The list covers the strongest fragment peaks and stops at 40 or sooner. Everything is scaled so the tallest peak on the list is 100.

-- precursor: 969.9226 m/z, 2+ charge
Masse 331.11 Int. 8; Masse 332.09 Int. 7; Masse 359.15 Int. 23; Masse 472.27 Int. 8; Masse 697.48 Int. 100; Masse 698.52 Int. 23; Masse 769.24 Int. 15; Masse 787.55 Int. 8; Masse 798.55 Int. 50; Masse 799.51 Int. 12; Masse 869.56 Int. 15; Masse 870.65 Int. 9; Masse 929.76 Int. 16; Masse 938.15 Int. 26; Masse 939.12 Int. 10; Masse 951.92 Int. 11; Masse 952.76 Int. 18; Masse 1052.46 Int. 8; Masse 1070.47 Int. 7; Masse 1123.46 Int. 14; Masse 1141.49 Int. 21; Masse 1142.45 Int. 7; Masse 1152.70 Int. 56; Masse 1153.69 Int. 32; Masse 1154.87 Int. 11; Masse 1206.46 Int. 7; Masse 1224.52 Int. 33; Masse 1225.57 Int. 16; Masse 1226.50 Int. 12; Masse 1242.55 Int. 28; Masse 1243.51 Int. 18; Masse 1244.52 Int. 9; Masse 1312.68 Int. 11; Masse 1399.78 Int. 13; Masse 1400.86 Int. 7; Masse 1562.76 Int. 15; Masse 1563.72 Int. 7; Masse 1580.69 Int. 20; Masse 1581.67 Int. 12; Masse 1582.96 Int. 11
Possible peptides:
  GSM(ox)TM(ox)SC(cam)PWATPQLPDK - very high
Chemical formula: C81H127N21O28S3 | Calculated mass: 1937.8322 Da | Precursor error: -0.8 ppm | Intensity explained: 78% | Bond coverage: 8 of 16 | Protein: Monofunctional C1-tetrahydrofolate synthase, mitochondrial (Mthfd1l, Q3V3R1) | Observed mass: 1937.831 Da | Order not fixed by the main ion series: G1-M5, P8-W9, P12-Q13, P15-K17
Interpreted peaks:
Masse 331.11 Int. 8 unknown; Masse 332.09 Int. 7 unknown; Masse 359.15 Int. 23 y3; Masse 472.27 Int. 8 y4; Masse 697.48 Int. 100 y6; Masse 698.52 Int. 23 y6 13C; Masse 769.24 Int. 15 b7-H2O; Masse 787.55 Int. 8 unknown; Masse 798.55 Int. 50 y7; Masse 799.51 Int. 12 y7 13C; Masse 869.56 Int. 15 y8; Masse 870.65 Int. 9 y8 13C; Masse 929.76 Int. 16 unknown; Masse 938.15 Int. 26 unknown; Masse 939.12 Int. 10 unknown; Masse 951.92 Int. 11 unknown; Masse 952.76 Int. 18 unknown; Masse 1052.46 Int. 8 b9-H2O; Masse 1070.47 Int. 7 b9; Masse 1123.46 Int. 14 b10-H2O; Masse 1141.49 Int. 21 b10; Masse 1142.45 Int. 7 b10 13C; Masse 1152.70 Int. 56 y10; Masse 1153.69 Int. 32 y10 13C; Masse 1154.87 Int. 11 unknown; Masse 1206.46 Int. 7 unknown; Masse 1224.52 Int. 33 b11-H2O; Masse 1225.57 Int. 16 b11-H2O 13C; Masse 1226.50 Int. 12 unknown; Masse 1242.55 Int. 28 b11; Masse 1243.51 Int. 18 b11 13C; Masse 1244.52 Int. 9 unknown; Masse 1312.68 Int. 11 y11; Masse 1399.78 Int. 13 y12; Masse 1400.86 Int. 7 y12 13C; Masse 1562.76 Int. 15 b14-H2O; Masse 1563.72 Int. 7 unknown; Masse 1580.69 Int. 20 b14; Masse 1581.67 Int. 12 b14 13C; Masse 1582.96 Int. 11 unknown

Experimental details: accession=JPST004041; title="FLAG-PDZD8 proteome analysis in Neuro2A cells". Taxonomy: Mus musculus. Experimental condition: strain: Neuro2A; material: cells; extract: anti-FLAG immunoprecipitate, SDS-PAGE. The protease used was trypsin. Measurements were performed with LTQ Orbitrap as the instrument. Fragment m/z values are accurate only to about 0.5.